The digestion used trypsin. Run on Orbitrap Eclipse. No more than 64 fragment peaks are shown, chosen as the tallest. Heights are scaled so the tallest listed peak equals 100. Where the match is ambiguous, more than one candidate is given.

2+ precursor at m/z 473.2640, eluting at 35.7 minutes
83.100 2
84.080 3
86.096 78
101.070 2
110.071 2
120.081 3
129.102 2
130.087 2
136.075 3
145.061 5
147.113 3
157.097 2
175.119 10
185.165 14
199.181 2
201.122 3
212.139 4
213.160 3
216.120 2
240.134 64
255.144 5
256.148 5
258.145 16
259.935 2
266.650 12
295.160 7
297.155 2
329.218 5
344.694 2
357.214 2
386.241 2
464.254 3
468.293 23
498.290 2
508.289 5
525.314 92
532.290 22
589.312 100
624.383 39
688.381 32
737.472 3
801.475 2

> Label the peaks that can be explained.
86.096 immonium L/I, 129.102 VG-CO internal, 145.061 b2, 157.097 VG internal, 175.119 y1, 185.165 LV-CO internal, 201.122 SL internal, 213.160 LV internal, 240.134 b3-H2O, 258.145 b3, 266.650 y4(2+), 295.160 y5(2+), 329.218 a4, 344.694 y6(2+), 357.214 b4, 464.254 p-H2O(2+), 468.293 y4-CH4SO, 525.314 y5-CH4SO, 532.290 y4, 589.312 y5, 624.383 y6-CH4SO, 688.381 y6, 737.472 y7-CH4SO

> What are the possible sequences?
GSLVGPIM[Oxidation]R, probability 0.99

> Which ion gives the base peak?
The m/z 589.312 peak is y5, meaning the last 5 residues (GPIMR), charge 1+.

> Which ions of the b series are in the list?
b2, b3 and b4.

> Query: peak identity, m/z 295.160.
m/z 295.160 is labelled y5(2+), which refers to the last 5 residues (GPIMR), charge 2+.

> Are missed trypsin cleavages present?
No.